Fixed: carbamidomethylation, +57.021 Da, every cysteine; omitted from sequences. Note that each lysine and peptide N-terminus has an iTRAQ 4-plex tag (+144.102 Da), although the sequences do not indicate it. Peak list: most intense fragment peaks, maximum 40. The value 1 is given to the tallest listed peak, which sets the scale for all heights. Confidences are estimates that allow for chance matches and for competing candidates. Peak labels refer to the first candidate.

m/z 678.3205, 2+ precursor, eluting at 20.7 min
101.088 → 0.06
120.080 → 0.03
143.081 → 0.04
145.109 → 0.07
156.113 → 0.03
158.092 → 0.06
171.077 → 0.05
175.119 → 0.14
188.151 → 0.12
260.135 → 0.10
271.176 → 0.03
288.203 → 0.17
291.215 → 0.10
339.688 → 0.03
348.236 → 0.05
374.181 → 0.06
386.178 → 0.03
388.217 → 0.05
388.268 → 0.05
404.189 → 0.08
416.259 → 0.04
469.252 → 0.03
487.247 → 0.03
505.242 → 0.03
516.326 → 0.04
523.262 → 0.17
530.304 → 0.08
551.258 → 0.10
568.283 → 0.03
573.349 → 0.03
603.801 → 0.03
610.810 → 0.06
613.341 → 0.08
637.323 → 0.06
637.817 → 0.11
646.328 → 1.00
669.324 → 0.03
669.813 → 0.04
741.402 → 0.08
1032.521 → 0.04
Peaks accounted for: 175.119 is y1 +R | 288.203 is y2 +L | 416.259 is y3 +Q | 530.304 is y4 +N | 505.242 is y8²⁺ | 260.135 is b1 +D | 404.189 is b3 +SG | 551.258 is b4 +F | 158.092 is y1-NH3 | 271.176 is y2-NH3 | 613.341 is y5-CH4SO | 741.402 is y6-CH4SO | 1032.521 is y9-CH4SO | 386.178 is b3-H2O | 523.262 is a4 | 646.328 is precursor-CH4SO²⁺ | 669.324 is precursor-H2O²⁺ | 669.813 is precursor-NH3²⁺ | 120.080 is imm(F) | 145.109 is whole tag
Possible peptides:
  DSGFQM[+15.9949]NQLR (confidence 0.90)
Calculated mass: 1354.6421 Da; Matched intensity: 69%; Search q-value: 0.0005

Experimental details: Organism: Homo sapiens. Experimental condition: material: brain vessel tissue; groups in itraq mix: control and three intracranial aneurysm subgroups (pooled). The protease used was trypsin. Mass spectrometer: LTQ Orbitrap. Fragmentation method: HCD.